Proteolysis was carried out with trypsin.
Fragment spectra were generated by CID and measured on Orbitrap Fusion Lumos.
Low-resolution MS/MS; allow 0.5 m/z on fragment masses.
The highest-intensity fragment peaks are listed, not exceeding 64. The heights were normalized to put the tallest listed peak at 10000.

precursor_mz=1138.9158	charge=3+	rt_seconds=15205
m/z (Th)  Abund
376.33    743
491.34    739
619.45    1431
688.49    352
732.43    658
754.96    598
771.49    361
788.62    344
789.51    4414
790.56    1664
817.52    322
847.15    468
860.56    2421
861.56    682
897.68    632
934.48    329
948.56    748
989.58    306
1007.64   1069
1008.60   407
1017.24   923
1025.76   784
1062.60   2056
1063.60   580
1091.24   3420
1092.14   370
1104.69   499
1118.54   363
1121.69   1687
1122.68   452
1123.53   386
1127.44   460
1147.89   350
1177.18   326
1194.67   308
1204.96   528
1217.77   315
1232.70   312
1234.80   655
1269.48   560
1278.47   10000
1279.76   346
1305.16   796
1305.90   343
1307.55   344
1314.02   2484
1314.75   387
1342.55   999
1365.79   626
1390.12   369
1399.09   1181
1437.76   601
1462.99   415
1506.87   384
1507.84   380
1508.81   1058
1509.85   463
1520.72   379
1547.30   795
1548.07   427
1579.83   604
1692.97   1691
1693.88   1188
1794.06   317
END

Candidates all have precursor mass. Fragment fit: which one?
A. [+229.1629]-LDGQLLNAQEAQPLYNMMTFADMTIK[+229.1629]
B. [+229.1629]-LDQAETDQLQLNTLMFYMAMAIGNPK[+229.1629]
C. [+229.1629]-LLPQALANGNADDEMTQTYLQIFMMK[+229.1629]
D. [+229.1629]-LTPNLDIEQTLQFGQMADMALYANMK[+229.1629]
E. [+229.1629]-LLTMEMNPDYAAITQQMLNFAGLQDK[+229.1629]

E, peptide [+229.1629]-LLTMEMNPDYAAITQQMLNFAGLQDK[+229.1629]. The number of matched b and y ions is 2 for A, 2 for B, 1 for C, 2 for D and 21 for E.

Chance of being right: 0.99
Annotation: 376.33 y1, 491.34 y2, 619.45 y3, 688.49 b4, 732.43 y4, 771.49 y5-18, 789.51 y5, 790.56 y5 isotope, 817.52 b5, 847.15 b13^2, 860.56 y6, 861.56 y6 isotope, 897.68 b14^2, 948.56 b6, 1007.64 y7, 1008.60 y7 isotope, 1025.76 b16^2, 1062.60 b7, 1063.60 b7 isotope, 1091.24 b17^2, 1104.69 y8-17, 1121.69 y8, 1122.68 y8 isotope, 1177.18 y19^2, 1217.77 y9-17, 1234.80 y9, 1278.47 b20^2, 1314.02 b21^2, 1342.55 b22^2, 1365.79 y10, 1399.09 b23^2, 1437.76 b10, 1462.99 b24^2, 1508.81 b11, 1509.85 b11 isotope, 1579.83 b12, 1692.97 b13, 1693.88 b13 isotope, 1794.06 b14